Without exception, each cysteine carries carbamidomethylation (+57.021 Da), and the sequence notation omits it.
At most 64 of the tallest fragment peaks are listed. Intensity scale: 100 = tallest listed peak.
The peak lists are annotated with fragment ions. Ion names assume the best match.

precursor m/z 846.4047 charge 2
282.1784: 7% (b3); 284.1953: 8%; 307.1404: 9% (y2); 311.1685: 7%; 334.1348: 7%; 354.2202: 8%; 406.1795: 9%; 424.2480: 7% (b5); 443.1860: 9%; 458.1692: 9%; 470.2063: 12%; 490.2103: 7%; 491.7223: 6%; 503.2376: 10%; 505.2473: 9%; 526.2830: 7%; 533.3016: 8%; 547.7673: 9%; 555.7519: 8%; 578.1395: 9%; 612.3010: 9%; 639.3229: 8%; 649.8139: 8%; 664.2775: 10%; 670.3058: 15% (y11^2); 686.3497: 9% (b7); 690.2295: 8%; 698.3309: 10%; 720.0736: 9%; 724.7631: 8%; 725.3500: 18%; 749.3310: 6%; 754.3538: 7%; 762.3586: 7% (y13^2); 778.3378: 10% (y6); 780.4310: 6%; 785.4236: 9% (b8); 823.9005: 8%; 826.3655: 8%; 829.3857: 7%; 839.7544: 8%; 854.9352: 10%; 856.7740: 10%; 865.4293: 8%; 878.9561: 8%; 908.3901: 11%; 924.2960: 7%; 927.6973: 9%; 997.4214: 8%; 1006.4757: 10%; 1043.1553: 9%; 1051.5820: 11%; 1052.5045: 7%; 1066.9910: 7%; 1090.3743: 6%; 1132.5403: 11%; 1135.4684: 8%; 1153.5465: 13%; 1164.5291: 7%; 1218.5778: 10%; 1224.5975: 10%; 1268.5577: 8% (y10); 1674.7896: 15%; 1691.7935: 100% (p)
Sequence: PAIAADFVEDQEVCK
Match confidence: more likely than not, 80%

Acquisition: Organism: Mus musculus. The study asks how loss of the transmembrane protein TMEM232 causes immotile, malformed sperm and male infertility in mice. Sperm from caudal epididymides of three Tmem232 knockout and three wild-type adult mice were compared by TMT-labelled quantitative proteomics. The sample: material: sperm from caudal epididymis; time: 8 weeks old; multiplexed genotypes: Tmem232 knockout and wild type. Digestion: trypsin. Instrument used: timsTOF Pro. Charge deconvolution was applied to those fragments whose charge was readable.